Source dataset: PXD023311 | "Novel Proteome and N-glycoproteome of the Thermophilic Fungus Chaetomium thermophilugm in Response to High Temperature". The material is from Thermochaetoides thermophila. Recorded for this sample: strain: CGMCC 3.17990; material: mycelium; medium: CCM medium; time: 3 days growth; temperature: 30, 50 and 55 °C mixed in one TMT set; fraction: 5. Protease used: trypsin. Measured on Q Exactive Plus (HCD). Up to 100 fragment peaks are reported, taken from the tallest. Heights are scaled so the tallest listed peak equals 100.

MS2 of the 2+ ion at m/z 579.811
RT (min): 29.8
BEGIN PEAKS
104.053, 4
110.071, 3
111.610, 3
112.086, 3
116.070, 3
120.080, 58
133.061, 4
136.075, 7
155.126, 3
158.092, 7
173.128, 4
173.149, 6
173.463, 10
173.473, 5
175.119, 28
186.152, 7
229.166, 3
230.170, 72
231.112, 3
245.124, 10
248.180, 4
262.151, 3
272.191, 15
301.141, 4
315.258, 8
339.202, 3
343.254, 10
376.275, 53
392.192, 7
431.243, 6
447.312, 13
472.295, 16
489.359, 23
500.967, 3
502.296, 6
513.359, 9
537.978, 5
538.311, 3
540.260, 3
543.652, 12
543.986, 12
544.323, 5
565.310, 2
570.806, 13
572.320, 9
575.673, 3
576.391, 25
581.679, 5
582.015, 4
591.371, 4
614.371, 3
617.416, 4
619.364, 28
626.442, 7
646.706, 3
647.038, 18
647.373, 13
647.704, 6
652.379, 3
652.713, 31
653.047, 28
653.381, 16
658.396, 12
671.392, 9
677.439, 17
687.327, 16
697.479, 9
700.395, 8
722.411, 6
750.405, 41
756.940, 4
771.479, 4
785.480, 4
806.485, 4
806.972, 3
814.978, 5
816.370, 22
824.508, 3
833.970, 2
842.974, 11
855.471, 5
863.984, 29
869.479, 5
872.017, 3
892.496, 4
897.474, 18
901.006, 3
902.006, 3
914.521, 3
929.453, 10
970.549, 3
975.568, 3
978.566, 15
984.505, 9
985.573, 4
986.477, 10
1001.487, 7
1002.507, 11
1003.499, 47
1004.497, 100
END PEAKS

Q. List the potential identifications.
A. {"[TMT6plex]-IEFMFSR": "99%"}

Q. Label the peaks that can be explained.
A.
- 104.053: imm. M
- 112.086: imm. R-NH3
- 120.080: imm. F
- 158.092: y1-NH3
- 175.119: y1
- 230.170: intact tag
- 245.124: y2-NH3
- 262.151: y2
- 315.258: a1
- 343.254: b1
- 392.192: y3-NH3
- 472.295: b2
- 540.260: y4
- 570.806: parent-H2O++
- 591.371: a3
- 619.364: b3
- 687.327: y5
- 722.411: a4
- 750.405: b4
- 816.370: y6
- 869.479: a5
- 897.474: b5
- 984.505: b6
Further peaks fit a co-eluting peptide: [TMT6plex]-SLLDLVDR (2+), giving y4 502.296, b4 658.396, b5 771.479, b7 985.573